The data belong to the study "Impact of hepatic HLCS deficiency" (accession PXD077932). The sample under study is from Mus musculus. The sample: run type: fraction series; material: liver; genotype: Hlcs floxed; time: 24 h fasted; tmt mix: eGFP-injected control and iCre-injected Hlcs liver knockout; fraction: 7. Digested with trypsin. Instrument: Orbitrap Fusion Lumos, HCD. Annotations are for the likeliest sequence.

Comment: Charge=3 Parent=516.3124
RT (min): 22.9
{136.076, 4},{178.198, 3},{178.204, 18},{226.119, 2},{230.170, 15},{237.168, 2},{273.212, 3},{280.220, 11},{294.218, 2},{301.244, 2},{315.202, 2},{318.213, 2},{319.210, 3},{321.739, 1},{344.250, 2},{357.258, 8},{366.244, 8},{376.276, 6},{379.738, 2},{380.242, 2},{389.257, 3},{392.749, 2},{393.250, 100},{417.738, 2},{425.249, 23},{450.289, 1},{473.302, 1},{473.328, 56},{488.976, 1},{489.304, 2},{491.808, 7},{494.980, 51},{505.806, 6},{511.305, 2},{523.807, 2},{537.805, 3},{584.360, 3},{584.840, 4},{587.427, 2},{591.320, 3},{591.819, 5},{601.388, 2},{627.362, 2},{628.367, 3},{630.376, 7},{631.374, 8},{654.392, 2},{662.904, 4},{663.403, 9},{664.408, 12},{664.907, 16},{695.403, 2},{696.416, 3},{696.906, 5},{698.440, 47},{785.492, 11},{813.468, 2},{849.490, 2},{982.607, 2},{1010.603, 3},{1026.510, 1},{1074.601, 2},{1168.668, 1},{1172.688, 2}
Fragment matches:
ion	m/z
whole tag	230.170
y2(2+)	237.168
b1(2+)	294.218
y1	376.276
b3(2+)	425.249
y2	473.328
precursor-CH4SO(3+)	494.980
b5(2+)	537.805
y3-NH3	584.360
b1	587.427
y3	601.388
y4	698.440
b3-CH4SO	785.492
y5	813.468
b3	849.490
b5-CH4SO	1010.603
b5	1074.601
Shortlist:
1. (tmt)-K(tmt)M(ox)DPQPK(tmt) 99%
Mods: a TMT 6/10/11-plex tag on the N-terminus, a TMT 6/10/11-plex tag on K1, oxidation on M2 and a TMT 6/10/11-plex tag on K7
Chemical formula: C60[13C]12H122N13[15N]3O18S
Calculated mass: 1545.9157 Da
Explained intensity: 44%
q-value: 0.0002
Protein: Macrophage mannose receptor 1 (Mrc1, Q61830)
Residues: 1377-1383
Organism: Mus musculus